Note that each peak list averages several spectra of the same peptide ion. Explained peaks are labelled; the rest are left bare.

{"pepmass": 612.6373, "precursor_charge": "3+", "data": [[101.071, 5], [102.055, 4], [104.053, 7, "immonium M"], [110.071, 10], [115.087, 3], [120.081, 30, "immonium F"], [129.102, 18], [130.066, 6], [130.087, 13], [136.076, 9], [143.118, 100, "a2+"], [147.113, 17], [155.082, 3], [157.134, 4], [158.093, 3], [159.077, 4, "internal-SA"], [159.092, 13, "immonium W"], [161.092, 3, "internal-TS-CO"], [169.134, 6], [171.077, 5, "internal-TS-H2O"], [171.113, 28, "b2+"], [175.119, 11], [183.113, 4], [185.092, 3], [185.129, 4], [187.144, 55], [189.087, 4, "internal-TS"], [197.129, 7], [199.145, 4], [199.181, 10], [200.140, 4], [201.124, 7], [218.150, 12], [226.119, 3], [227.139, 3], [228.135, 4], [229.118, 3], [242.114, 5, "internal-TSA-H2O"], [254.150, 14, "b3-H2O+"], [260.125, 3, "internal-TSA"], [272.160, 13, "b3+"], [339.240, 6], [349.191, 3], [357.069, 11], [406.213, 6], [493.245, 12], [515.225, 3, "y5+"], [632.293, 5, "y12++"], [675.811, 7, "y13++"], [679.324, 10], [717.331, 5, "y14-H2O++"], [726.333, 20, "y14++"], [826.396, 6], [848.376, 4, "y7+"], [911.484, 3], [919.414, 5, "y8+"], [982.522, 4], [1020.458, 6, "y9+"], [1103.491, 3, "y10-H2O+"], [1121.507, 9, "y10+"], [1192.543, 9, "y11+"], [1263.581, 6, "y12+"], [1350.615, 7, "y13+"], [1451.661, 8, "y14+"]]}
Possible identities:
- GITITSAATTAFWSGMAK plus a sodium ion in place of a proton (+21.982 Da), site not determined [99%]
Protein match: Elongation factor G (fusA, P0A6M8)
Taxon: Escherichia coli

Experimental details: Organism: Escherichia coli. Fragmentation | HCD.